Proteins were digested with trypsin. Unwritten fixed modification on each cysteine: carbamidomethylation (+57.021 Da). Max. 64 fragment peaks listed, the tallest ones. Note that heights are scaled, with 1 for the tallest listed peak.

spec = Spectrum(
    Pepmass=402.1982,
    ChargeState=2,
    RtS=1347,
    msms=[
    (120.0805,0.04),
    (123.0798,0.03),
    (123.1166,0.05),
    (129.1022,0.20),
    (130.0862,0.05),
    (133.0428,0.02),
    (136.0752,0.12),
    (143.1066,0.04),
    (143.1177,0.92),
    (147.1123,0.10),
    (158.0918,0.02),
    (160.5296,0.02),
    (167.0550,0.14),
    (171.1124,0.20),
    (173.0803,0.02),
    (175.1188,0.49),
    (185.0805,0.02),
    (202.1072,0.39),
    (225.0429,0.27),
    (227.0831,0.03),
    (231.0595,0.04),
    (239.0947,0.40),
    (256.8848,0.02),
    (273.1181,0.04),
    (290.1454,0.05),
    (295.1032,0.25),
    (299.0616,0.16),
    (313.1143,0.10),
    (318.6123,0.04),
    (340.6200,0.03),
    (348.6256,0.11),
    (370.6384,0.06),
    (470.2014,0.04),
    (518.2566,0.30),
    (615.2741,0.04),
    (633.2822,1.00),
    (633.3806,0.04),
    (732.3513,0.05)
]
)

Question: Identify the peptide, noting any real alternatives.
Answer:
- AVDDLDR: firm

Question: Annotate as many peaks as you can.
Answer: 143.1177 = a2 | 158.0918 = y1-NH3 | 171.1124 = b2 | 175.1188 = y1 | 231.0595 = int. DD | 273.1181 = y2-NH3 | 290.1454 = y2 | 518.2566 = y4 | 615.2741 = y5-H2O | 633.2822 = y5 | 732.3513 = y6

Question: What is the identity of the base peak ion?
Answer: m/z 633.2822 = y5; the last 5 residues (DDLDR), charge 1+.